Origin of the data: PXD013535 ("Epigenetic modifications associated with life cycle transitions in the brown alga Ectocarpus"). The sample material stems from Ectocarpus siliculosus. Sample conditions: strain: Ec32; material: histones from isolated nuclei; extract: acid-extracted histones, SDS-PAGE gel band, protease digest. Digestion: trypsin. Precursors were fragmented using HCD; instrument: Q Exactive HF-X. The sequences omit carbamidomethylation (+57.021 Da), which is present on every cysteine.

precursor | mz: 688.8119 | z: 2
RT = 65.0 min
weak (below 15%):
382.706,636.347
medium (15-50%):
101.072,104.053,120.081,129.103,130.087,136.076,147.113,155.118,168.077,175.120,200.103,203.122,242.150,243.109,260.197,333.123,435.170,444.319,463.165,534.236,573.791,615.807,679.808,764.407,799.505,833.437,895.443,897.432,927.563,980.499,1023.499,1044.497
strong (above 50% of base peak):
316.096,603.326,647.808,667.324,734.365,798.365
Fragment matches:
- a1, 101.072
- imm M, 104.053
- imm F, 120.081
- b2-H2O, 168.077
- y1, 175.120
- b3-NH3, 316.096
- b3, 333.123
- b4-NH3, 463.165
- y5-CH4SO, 603.326
- y5, 667.324
- prec-H2O²⁺, 679.808
- y6-CH4SO, 734.365
- y6, 798.365
- y7-CH4SO, 833.437
- y7, 897.432
- y8-CH4SO, 980.499
- y8, 1044.497
Best candidate: QGM[+15.9949]FVMPFM[+15.9949]TR
Match confidence: 99%
Mods: oxidation on M3 and oxidation on M9
Formula: C60H93N15O16S3
Explained intensity: 55%
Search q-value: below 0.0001
From protein: Photosystem II CP47 reaction center protein (psbB, D1J718)
Protein positions: 58-68
Protein's organism: Ectocarpus siliculosus
Residues the ladder does not order: Q1-M3, P7-T10
Further peaks fit a co-eluting peptide: AQLHSVQMQLQNQIALIK [z=3] - y1 147.113, b2 200.103, y2 260.197, y4 444.319, b6 636.347, b7 764.407, y7 799.505, b8 895.443, y8 927.563, b9 1023.499